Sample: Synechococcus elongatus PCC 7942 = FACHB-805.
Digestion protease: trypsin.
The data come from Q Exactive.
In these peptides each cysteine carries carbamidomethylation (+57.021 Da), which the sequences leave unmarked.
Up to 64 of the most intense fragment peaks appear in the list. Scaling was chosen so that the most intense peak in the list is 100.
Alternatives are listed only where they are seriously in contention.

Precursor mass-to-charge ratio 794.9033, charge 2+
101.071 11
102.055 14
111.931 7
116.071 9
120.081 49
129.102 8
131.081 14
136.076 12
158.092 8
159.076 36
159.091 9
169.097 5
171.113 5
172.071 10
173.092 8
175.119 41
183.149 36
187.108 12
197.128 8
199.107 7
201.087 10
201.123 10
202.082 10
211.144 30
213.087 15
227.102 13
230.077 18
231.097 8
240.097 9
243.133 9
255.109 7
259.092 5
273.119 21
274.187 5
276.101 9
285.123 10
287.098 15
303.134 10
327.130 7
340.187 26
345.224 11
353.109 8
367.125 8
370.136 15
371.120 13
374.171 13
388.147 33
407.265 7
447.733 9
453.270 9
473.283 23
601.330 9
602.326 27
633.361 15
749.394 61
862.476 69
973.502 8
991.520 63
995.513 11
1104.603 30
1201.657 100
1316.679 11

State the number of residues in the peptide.
14 residues in total.

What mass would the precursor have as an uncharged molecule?
The neutral mass is 1587.792 Da, from (m/z − 1.00728) × 2.

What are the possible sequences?
TGNDPLELFEQAVR, 99%

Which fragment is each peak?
[(101.07, "imm. Q"), (102.06, "imm. E"), (120.08, "imm. F"), (131.08, "a2"), (158.09, "y1-17"), (159.08, "b2"), (171.11, "internal AV"), (172.07, "internal GN"), (175.12, "y1"), (183.15, "internal PL-28"), (202.08, "internal ND-28"), (211.14, "internal PL"), (213.09, "internal DP"), (230.08, "internal ND"), (243.13, "internal LE"), (255.11, "b3-18"), (273.12, "b3"), (274.19, "y2"), (287.10, "internal GND"), (327.13, "internal NDP"), (340.19, "internal PLE"), (345.22, "y3"), (370.14, "b4-18"), (371.12, "b4-17"), (388.15, "b4"), (453.27, "internal PLEL"), (473.28, "y4"), (601.33, "y10^2+"), (602.33, "y5"), (749.39, "y6"), (862.48, "y7"), (973.50, "y8-18"), (991.52, "y8"), (1104.60, "y9"), (1201.66, "y10"), (1316.68, "y11")]

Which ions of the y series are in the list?
y1, y2, y3, y4, y5, y6, y7, y8, y9, y10 and y11.

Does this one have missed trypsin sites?
No, none.

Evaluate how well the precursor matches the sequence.
Computed m/z 794.9019, giving +1.7 ppm error.

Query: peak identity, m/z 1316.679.
The identity of the m/z 1316.679 peak is y11: the last 11 residues (DPLELFEQAVR), charge 1+.